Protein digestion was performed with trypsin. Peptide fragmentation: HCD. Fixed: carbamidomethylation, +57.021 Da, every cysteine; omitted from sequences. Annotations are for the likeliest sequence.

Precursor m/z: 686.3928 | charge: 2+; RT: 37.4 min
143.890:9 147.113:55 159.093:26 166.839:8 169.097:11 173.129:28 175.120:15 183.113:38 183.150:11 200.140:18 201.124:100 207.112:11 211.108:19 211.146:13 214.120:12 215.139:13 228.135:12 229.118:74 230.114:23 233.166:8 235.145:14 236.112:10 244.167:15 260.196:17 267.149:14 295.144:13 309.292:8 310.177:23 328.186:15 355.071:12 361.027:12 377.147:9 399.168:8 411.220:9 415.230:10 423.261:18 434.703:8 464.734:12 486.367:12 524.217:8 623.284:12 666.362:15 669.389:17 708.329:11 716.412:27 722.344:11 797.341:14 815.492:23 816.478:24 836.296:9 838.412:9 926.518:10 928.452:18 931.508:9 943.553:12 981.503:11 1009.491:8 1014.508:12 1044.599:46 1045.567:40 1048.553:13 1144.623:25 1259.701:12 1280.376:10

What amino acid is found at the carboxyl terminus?
Residue: lysine (K).

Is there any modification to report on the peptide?
Negative.

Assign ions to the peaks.
y1 = 147.113; a2 = 201.124; b2-H2O = 211.108; b2 = 229.118; y2 = 260.196; b3-H2O = 310.177; b3 = 328.186; b4-H2O = 411.220; y4 = 486.367; y6 = 716.412; y7 = 815.492; y8-NH3 = 926.518; y8 = 943.553; b9-H2O = 981.503; y9 = 1044.599

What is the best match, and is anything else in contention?
IDVTQVDDLILK (confidence 99%)
Probable second peptide in the scan: VSCAQHNVLPIGLFDQMK, charge 3, m/z 686.35; its peaks: b7 = 797.341; y7 = 838.412; b9 = 1009.491; y9 = 1048.553